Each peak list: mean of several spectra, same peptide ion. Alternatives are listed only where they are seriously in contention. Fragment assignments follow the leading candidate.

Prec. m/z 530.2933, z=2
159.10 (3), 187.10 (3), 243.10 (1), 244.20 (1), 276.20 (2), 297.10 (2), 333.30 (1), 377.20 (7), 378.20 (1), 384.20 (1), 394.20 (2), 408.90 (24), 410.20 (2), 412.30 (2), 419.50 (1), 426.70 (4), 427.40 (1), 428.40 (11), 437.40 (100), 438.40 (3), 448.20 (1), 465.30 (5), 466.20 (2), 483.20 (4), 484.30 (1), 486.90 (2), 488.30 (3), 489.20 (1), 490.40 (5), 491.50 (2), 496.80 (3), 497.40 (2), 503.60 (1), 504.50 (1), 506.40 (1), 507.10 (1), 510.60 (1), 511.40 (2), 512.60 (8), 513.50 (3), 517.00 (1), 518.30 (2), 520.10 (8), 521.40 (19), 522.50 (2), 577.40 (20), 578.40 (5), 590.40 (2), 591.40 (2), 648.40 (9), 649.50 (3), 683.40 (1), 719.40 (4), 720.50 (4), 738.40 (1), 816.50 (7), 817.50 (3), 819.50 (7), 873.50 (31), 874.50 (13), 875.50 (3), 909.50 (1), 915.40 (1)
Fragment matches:
mz,ion
377.20,y3
490.40,y4
577.40,y5
648.40,y6
719.40,y7
816.50,y8
408.90,y8(2+)
873.50,y9
437.40,y9(2+)
187.10,b2
483.20,b6
428.40,y9-H2O(2+)
465.30,b6-H2O
159.10,a2
521.40,prec-H2O(2+)
378.20,y3 13C
466.20,b6-H2O 13C
484.30,b6 13C
491.50,y4 13C
578.40,y5 13C
649.50,y6 13C
817.50,y8 13C
874.50,y9 13C
Potential peptides:
1. SVGPAASLTTR: firm
Mods: none
Chemical formula: C44H78N14O16
Explained intensity: 76%
Cleavages seen: 7 of 10
Order not shown by the fragments: S1-V2, T9-R11

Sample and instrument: The specimen is from Rattus norvegicus. The spectra were recorded with CID fragmentation. Fragments were measured at unit resolution, so match them within 0.5 m/z.